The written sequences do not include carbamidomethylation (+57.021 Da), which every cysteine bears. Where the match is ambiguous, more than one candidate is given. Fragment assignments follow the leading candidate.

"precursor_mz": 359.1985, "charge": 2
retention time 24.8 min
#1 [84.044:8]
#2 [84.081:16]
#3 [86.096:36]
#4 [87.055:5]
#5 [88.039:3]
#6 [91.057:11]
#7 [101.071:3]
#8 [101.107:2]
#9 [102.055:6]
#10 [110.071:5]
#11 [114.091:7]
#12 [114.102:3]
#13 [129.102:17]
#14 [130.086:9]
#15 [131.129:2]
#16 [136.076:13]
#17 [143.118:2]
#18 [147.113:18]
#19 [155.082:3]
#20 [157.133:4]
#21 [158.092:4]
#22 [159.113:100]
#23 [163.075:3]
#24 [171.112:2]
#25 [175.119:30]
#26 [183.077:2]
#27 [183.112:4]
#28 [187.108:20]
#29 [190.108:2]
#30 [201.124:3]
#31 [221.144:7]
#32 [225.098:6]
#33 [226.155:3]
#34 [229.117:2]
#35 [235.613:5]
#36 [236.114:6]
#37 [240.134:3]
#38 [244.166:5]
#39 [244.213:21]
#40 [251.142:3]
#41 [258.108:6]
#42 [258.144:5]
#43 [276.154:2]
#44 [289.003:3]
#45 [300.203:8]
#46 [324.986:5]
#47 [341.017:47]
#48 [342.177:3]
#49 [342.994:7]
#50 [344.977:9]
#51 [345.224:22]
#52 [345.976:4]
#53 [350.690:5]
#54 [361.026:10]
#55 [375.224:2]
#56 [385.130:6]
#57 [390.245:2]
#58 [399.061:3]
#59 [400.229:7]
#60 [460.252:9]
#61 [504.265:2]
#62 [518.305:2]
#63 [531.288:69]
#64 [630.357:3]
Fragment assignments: 175.119 [y1], 345.224 [y3], 460.252 [y4], 531.288 [y5], 630.357 [y6], 187.108 [b2], 258.144 [b3], 158.092 [y1-NH3], 240.134 [b3-H2O], 159.113 [a2], 143.118 [internal VA-CO], 171.112 [internal VA], 258.108 [internal ADA], 88.039 [D immonium]
Proposed sequence: SVADAVR
Confidence: 0.98
Alternative assignments: nothing close
Modifications: none; Formula: C29H52N10O11; Calculated monoisotopic mass: 716.3817 Da; Precursor mass error: +1.0 ppm; Backbone bonds with an ion: 5 of 6; Neutral mass: 716.382 Da

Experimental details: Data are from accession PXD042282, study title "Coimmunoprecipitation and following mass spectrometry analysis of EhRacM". The sample material stems from Entamoeba histolytica HM-1:IMSS. Recorded for this sample: strain: HM-1:IMSS; material: trophozoites; genotype: HA-EhRacM overexpression; treatment: DSP crosslinking; medium: BIS medium; extract: anti-HA co-immunoprecipitation eluate. Peptides were produced with trypsin as the protease. These spectra were measured on Orbitrap Fusion Lumos.